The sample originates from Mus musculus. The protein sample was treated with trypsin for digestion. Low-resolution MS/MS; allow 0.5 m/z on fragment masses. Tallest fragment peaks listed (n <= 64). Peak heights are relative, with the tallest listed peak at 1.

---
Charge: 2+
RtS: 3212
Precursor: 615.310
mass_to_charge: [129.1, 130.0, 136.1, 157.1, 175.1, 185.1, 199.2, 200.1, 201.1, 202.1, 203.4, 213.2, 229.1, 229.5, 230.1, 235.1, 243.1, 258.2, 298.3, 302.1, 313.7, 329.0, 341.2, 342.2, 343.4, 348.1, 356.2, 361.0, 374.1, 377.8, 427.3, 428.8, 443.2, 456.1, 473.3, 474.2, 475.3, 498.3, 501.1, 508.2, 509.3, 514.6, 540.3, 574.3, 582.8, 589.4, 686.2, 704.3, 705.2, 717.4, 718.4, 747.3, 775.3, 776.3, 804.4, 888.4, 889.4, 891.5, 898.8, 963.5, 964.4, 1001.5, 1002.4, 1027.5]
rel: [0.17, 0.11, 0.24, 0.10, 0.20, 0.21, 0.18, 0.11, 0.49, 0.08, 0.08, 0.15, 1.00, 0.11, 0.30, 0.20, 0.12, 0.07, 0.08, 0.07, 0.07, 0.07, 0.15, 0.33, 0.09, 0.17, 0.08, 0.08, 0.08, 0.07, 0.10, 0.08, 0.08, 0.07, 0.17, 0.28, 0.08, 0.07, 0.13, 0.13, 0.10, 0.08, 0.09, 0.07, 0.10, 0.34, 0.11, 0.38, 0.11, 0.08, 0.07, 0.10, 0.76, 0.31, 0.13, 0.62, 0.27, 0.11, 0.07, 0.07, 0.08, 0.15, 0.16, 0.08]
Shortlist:
1) VEIIAN[Deamidated]DQGNR (prob. 0.90)
Molecular formula: C50H84N16O20 | Theoretical neutral mass: 1228.6048 Da | Intensity explained: 55% | Observed mass: 1228.605 Da | Order not shown by the fragments: V1-E2, Q8-N10
Marked peaks: 157.1 y1-H2O | 175.1 y1 | 201.1 a2 | 229.1 b2 | 329.0 y3-NH3 | 342.2 b3 | 427.3 a4 | 456.1 y4-H2O | 474.2 y4 | 475.3 y4 isotope | 498.3 a5 | 501.1 y9^2+ | 589.4 y5 | 686.2 y6-H2O | 704.3 y6 | 705.2 y6 isotope | 775.3 y7 | 776.3 y7 isotope | 888.4 y8 | 889.4 y8 isotope | 1001.5 y9